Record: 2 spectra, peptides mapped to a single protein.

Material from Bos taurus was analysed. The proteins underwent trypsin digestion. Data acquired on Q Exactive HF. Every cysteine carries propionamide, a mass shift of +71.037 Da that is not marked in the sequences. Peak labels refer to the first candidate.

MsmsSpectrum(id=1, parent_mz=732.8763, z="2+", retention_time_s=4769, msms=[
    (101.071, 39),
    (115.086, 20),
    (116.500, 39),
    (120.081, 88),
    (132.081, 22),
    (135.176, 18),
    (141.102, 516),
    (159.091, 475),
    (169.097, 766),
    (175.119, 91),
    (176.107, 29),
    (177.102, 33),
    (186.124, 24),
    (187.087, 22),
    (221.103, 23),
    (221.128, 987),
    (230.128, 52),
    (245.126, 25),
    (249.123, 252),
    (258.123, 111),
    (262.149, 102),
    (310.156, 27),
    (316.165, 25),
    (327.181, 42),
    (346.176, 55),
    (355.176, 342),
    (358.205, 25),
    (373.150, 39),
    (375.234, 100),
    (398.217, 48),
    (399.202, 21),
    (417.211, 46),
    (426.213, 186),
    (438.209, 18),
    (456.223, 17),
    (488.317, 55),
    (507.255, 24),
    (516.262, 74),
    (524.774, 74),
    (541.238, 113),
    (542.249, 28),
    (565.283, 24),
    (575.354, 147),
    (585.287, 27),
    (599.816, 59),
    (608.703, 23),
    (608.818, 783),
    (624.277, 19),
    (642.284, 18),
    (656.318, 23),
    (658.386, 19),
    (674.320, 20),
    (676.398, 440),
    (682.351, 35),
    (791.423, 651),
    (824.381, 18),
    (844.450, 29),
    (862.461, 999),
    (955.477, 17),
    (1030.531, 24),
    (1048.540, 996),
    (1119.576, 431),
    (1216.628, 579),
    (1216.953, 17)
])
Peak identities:
mz,ion
175.119,y1+ +R
262.149,y2+ +S
375.234,y3+ +L
488.317,y4+ +I
575.354,y5+ +S
676.398,y6+ +T
791.423,y7+ +D
862.461,y8+ +A
1048.540,y9+ +W
524.774,y9++
1119.576,y10+ +A
1216.628,y11+ +P
608.818,y11++
682.351,y12++ +F
249.123,b2+ +TF
346.176,b3+ +P
417.211,b4+ +A
245.126,y2-NH3+
358.205,y3-NH3+
658.386,y6-H2O+
844.450,y8-H2O+
1030.531,y9-H2O+
516.262,y9-NH3++
599.816,y11-H2O++
399.202,b4-H2O+
656.318,b6-H2O+
221.128,a2+
141.102,int. PA-CO
169.097,int. PA
230.128,int. AW-CO
258.123,int. AW
316.165,int. FPA
355.176,int. PAW
373.150,int. WAD
426.213,int. PAWA
541.238,int. PAWAD
642.284,int. PAWADT
120.081,Imm-F
159.091,Imm-W
Match: TFPAWADTSILSR
Assignment confidence: 99%

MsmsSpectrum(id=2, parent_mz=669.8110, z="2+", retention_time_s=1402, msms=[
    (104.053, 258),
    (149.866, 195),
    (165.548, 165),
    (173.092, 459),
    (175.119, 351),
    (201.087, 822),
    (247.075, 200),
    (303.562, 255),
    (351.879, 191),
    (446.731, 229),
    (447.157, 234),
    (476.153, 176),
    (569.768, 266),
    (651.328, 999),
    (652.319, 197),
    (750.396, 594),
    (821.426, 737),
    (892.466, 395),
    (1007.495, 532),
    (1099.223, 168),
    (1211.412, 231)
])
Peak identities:
mz,ion
175.119,y1+ +R
651.328,y5+
750.396,y6+ +V
821.426,y7+ +A
892.466,y8+ +A
446.731,y8++
1007.495,y9+ +D
569.768,y10++ +M
201.087,b2+ +AE
447.157,b4+ +MD
173.092,a2+
247.075,int. MD
104.053,Imm-M
Match: AEMDAAVSSCKR
Assignment confidence: 99%

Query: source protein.
Methylmalonate-semialdehyde/malonate-semialdehyde dehydrogenase [acylating], mitochondrial (ALDH6A1, Q07536).

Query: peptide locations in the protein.
AEMDAAVSSCKR (79-90), TFPAWADTSILSR (91-103).

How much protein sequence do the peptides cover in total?
Of the 537 residues in the protein, the peptides cover 25, or 5%.